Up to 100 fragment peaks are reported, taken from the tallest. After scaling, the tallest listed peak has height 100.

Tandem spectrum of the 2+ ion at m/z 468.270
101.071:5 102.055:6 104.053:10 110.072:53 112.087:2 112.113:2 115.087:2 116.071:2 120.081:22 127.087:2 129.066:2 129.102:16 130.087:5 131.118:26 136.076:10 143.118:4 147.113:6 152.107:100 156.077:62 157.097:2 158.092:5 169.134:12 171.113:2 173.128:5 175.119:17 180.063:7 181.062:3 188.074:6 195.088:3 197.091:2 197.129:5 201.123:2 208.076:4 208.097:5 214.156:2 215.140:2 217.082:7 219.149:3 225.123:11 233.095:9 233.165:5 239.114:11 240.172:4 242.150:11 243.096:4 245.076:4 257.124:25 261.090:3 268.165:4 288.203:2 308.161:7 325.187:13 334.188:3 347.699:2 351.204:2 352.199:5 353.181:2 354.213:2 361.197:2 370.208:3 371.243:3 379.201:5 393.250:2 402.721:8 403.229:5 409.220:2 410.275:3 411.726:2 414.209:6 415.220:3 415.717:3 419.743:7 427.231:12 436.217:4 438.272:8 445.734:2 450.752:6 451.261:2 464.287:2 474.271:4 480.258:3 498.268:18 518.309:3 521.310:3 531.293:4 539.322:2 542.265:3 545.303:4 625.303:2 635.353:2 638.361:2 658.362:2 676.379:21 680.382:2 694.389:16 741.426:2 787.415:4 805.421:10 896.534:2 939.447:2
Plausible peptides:
- LQK[Crotonyl]AGLTH, fairly high
Molecular formula: C42H70N12O12; Theoretical neutral mass: 934.5236 Da; Intensity explained: 40%; Backbone bonds with an ion: 7 of 7; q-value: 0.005; Source protein: Thiosulfate sulfurtransferase YnjE (ynjE, P78067); Protein positions: 115-122; Measured neutral mass: 934.525 Da; Termini: one end was not made by the enzyme
Annotated peaks:
101.07 → immonium Q
110.07 → immonium H
156.08 → y1
214.16 → a2
225.12 → b2-NH3
239.11 → y2-H2O
242.15 → b2
257.12 → y2
325.19 → internal-K[Crotonyl]AG
347.70 → y6^2
352.20 → y3-H2O
370.21 → y3
402.72 → y7-H2O^2
409.22 → y4-H2O
410.28 → a3
411.73 → y7^2
427.23 → y4
438.27 → b3
480.26 → y5-H2O
498.27 → y5
676.38 → y6-H2O
694.39 → y6
805.42 → y7-NH3

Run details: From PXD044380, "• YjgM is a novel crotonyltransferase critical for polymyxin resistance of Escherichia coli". Sample organism: Escherichia coli. The study asks whether lysine crotonylation occurs in Escherichia coli and how the crotonyltransferase YjgM affects polymyxin resistance through crotonylation of PmrA. Crotonylated peptides were enriched from whole-cell protein digests and analysed by LC-MS/MS. Only one wild-type run is deposited here. The sample: material: whole-cell protein; genotype: wild type; extract: crotonyl-lysine peptide enrichment. Digestion was done with trypsin. Instrument and fragmentation method: Q Exactive, HCD.